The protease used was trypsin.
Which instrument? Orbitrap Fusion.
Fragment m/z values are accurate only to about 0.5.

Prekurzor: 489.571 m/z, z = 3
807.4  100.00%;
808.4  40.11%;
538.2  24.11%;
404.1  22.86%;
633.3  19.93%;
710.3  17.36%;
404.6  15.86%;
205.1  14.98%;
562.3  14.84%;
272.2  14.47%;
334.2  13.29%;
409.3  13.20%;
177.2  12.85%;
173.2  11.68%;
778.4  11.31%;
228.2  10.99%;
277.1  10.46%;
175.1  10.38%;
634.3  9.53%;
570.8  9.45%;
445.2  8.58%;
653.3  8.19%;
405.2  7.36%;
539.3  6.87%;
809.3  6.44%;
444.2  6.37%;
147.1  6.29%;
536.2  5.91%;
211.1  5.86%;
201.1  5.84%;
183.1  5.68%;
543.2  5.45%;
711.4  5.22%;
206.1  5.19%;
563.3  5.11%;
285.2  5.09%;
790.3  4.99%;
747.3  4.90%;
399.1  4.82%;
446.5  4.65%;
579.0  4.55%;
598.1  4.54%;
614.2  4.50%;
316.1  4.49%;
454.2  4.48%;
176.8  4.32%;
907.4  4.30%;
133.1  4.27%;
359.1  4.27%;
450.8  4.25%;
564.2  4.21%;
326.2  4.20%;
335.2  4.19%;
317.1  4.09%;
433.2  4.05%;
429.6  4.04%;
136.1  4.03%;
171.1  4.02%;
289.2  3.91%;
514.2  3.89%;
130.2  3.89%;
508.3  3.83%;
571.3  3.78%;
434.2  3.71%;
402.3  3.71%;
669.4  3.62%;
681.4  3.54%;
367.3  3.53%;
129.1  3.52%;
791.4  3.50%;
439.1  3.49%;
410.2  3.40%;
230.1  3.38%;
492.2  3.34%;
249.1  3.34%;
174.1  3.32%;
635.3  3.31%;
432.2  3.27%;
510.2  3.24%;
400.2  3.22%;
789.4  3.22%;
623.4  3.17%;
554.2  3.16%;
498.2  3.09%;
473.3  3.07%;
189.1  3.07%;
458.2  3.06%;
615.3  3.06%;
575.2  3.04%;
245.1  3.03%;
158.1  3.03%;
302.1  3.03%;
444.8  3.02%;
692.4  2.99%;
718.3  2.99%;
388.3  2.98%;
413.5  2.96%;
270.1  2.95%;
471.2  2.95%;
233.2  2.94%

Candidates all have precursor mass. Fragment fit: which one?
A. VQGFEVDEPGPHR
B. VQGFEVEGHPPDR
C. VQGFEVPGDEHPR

Choice C, VQGFEVPGDEHPR.

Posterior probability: 99%
Annotation: 807.4 y7, 808.4 y7 isotope, 538.2 y4, 404.1 y7++, 710.3 y6, 205.1 y3++, 272.2 y2, 409.3 y3, 228.2 b2, 175.1 y1, 653.3 y5, 539.3 y4 isotope, 543.2 b5-H2O, 711.4 y6 isotope, 285.2 b3, 410.2 y3 isotope, 432.2 b4